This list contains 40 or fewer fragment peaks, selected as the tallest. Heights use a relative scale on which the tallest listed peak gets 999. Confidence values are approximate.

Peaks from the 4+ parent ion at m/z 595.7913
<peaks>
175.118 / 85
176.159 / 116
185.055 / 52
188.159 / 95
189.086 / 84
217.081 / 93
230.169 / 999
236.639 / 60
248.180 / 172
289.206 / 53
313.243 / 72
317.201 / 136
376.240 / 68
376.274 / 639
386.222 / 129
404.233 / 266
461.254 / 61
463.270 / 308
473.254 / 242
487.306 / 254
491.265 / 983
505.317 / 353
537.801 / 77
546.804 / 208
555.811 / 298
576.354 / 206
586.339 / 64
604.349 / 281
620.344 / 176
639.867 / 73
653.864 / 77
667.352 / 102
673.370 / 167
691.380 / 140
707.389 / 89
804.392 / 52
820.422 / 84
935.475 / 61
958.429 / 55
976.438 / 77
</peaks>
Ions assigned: 376.274 y1; 505.317 y2; 620.344 y3; 317.201 b1; 404.233 b2; 491.265 b3; 604.349 b4; 691.380 b5; 820.422 b6; 653.864 b8++; 487.306 y2-H2O; 804.392 y5-H3PO4; 976.438 y7-H3PO4; 667.352 y8-H3PO4++; 386.222 b2-H2O; 473.254 b3-H2O; 586.339 b4-H2O; 673.370 b5-H2O; 289.206 a1; 376.240 a2; 463.270 a3; 576.354 a4; 189.086 internal SE-CO; 217.081 internal SE; 230.169 intact tag
Leading candidate: (tmt)-SSSISEEK(tmt)GDS(ph)DDEK(tmt)
P(correct): 99%
Could also be: -
Molecular formula: C86[13C]12H162N20[15N]3O42P
Theoretical neutral mass: 2379.1299 Da
Error: +2.6 ppm
Explained intensity: 79%
Bond coverage: 10 of 14
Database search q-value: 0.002
Protein: Apoptotic chromatin condensation inducer in the nucleus (ACIN1, Q9UKV3)
Protein's organism: Homo sapiens
Order not shown by the fragments: E7-K8, G9-D12

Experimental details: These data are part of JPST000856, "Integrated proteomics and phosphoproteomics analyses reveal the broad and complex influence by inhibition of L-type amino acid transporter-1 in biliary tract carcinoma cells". The sample under study is from Homo sapiens. Experimental condition: strain: KKU-213; material: biliary tract cancer cells; extract: IMAC phosphopeptide enrichment. Digest: trypsin. Note that the instrument was Q Exactive.